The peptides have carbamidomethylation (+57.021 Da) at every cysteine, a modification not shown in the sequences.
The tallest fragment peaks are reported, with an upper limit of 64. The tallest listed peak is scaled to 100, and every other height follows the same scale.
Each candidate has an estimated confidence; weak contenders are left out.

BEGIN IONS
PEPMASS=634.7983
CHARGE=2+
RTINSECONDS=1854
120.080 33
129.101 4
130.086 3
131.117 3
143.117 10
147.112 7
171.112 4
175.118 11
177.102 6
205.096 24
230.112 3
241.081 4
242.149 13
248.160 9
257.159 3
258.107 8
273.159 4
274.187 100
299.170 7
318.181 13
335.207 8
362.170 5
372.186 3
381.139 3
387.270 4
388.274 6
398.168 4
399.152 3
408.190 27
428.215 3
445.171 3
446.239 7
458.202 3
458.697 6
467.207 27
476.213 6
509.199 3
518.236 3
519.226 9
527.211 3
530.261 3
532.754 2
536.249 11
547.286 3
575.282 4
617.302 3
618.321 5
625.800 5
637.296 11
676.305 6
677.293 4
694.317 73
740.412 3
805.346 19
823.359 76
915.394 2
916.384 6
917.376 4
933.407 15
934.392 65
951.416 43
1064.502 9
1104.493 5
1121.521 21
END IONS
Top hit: FGIQEGTQCTK (99%)
PTMs: only the fixed ones
Theoretical neutral mass: 1267.5867 Da
Explained intensity: 74%
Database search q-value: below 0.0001
Taxon: Homo sapiens
Precursor neutral mass: 1267.582 Da
Assignments:
* 120.080 = imm F
* 129.101 = y1-H2O
* 130.086 = y1-NH3
* 143.117 = int. GI-CO
* 147.112 = y1
* 171.112 = int. GI
* 177.102 = a2
* 205.096 = b2
* 230.112 = int. TQ
* 242.149 = int. IQ
* 248.160 = y2
* 258.107 = int. QE
* 299.170 = int. GIQ
* 318.181 = b3
* 408.190 = y3
* 428.215 = int. GIQE
* 446.239 = b4
* 467.207 = y8-H2O²⁺
* 476.213 = y8²⁺
* 518.236 = y4-H2O
* 519.226 = y4-NH3
* 532.754 = y9²⁺
* 536.249 = y4
* 547.286 = a5
* 575.282 = b5
* 625.800 = prec-H2O²⁺
* 637.296 = y5
* 676.305 = y6-H2O
* 677.293 = y6-NH3
* 694.317 = y6
* 805.346 = y7-H2O
* 823.359 = y7
* 933.407 = y8-H2O
* 934.392 = y8-NH3
* 951.416 = y8
* 1064.502 = y9
* 1121.521 = y10

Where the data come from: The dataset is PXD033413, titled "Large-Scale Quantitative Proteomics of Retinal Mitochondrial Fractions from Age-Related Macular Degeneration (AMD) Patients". The sample was prepared from Homo sapiens. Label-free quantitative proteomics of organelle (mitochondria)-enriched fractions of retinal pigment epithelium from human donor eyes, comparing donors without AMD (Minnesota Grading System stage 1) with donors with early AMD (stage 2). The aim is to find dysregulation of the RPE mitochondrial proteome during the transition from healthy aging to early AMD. Digestion of the proteins employed trypsin. The experiment used Orbitrap Fusion Lumos as its mass spectrometer.